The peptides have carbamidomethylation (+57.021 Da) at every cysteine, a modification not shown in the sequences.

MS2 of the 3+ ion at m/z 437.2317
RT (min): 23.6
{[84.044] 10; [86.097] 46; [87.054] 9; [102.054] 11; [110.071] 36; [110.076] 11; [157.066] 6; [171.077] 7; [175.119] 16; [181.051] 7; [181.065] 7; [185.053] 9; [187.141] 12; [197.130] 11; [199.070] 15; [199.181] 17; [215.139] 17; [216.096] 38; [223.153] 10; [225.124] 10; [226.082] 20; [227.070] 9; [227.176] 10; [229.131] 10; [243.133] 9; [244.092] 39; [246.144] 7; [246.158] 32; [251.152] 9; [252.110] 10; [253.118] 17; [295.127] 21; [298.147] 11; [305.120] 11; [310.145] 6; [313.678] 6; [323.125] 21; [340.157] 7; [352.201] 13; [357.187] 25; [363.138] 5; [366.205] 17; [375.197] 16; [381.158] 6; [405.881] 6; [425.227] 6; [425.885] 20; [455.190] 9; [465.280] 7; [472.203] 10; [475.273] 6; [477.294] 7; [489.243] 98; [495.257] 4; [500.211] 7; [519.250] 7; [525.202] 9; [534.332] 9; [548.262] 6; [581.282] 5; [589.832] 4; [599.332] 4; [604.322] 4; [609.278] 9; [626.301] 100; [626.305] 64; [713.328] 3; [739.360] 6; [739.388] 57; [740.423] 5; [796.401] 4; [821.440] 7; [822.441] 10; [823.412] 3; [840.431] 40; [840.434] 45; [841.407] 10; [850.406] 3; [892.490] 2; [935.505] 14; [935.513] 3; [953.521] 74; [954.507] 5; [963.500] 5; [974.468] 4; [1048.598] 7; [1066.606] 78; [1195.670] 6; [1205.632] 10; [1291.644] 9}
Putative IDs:
1) NELLTLHNEAR (confidence 99%)
PTMs: none | Chemical formula: C55H92N18O19 | Precursor error: -4.1 ppm | Share of listed intensity explained: 63% | Bond coverage: 9 of 10
Peak annotations:
175.119 → y1
246.158 → y2
375.197 → y3
489.243 → y4
626.301 → y5
739.388 → y6
840.431 → y7
953.521 → y8
1066.606 → y9
244.092 → b2
821.440 → b7
935.505 → b8
229.131 → y2-NH3
357.187 → y3-H2O
609.278 → y5-NH3
823.412 → y7-NH3
1048.598 → y9-H2O
226.082 → b2-H2O
227.070 → b2-NH3
340.157 → b3-NH3
87.054 → a1
216.096 → a2
197.130 → int. LT-H2O
199.181 → int. LL-CO
215.139 → int. LT
225.124 → int. EL-H2O
227.176 → int. LL
243.133 → int. EL
251.152 → int. LH
252.110 → int. HN
352.201 → int. TLH
465.280 → int. LTLH
84.044 → imm. E-H2O
86.097 → imm. L/I
102.054 → imm. E
110.071 → imm. H

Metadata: Sample: Schistosoma haematobium. Conditions of this sample: run type: fraction series; strain: Egyptian strain; extract: OFFGEL fraction, trypsin digest; fraction: 9. Protease for the digest: trypsin. The spectra were recorded on TripleTOF 5600.